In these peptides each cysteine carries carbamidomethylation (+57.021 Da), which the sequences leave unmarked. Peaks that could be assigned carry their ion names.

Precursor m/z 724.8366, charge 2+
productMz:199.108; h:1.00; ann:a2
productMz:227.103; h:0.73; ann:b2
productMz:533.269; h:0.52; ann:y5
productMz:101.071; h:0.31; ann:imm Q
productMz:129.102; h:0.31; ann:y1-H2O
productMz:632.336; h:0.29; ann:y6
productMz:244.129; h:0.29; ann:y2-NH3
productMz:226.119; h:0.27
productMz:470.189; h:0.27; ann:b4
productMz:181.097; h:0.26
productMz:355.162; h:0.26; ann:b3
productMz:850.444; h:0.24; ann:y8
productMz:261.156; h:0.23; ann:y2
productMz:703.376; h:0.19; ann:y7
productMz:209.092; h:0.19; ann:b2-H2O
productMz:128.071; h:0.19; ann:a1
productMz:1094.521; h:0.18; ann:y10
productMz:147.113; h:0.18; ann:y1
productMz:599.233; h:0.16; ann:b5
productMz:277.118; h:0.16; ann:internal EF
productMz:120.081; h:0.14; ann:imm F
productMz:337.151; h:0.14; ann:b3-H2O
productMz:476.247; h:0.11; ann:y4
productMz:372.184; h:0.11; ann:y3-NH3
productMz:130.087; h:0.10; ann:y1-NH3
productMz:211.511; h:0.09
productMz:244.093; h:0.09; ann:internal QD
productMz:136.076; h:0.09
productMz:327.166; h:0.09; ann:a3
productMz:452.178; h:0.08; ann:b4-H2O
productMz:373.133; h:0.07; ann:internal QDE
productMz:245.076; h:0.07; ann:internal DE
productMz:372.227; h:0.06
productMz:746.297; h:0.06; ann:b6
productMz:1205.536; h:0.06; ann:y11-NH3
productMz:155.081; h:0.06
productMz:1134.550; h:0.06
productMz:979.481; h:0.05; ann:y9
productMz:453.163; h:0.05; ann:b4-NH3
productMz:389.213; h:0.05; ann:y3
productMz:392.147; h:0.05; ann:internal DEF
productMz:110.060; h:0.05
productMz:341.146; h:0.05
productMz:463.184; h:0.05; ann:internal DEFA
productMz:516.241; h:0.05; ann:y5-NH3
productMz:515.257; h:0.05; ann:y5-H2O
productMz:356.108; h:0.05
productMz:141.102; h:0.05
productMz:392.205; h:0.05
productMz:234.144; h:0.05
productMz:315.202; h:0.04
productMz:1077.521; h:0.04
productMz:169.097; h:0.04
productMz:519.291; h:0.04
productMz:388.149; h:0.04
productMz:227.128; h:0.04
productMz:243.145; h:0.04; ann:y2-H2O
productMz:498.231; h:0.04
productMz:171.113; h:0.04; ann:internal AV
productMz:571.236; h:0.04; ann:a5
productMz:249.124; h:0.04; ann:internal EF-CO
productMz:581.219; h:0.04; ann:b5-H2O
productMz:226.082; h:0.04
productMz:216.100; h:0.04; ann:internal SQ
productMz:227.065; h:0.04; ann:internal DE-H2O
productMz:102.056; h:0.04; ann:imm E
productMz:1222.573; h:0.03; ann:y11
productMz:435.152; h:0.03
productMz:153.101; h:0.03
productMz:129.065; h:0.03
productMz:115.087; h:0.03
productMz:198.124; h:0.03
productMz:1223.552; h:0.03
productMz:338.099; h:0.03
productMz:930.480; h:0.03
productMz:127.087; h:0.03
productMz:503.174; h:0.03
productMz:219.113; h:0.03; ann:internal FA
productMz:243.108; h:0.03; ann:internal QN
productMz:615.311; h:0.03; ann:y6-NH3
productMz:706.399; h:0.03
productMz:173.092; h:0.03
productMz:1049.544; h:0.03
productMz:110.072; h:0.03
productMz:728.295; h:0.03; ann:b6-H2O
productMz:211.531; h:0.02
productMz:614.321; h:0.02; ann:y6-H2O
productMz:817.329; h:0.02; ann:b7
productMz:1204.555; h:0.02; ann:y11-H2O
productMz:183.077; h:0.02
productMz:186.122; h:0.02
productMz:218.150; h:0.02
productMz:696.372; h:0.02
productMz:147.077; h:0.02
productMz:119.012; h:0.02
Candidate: [+26.0157]-EAQDEFAVGSQNK
Posterior probability: 90%
Theoretical neutral mass: 1447.6579 Da
Error: +0.5 ppm
Bond coverage: 11 of 12
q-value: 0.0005
Taxon: Cupriavidus necator
Precursor neutral mass: 1447.659 Da
Residues whose order the peaks leave open: E1-A2

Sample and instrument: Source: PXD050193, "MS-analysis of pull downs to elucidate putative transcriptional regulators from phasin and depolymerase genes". The sample was prepared from Cupriavidus necator H16. Experimental condition: strain: Re2058/pCB113 (derived from H16); material: promoter pull-down eluate from crude protein extract; medium: mineral salts medium with canola oil and urea; treatment: promoter DNA pull-down. The proteins underwent trypsin digestion. Run on Q Exactive HF. Processing: isotope clusters collapsed and converted to charge 1; other peaks left as measured.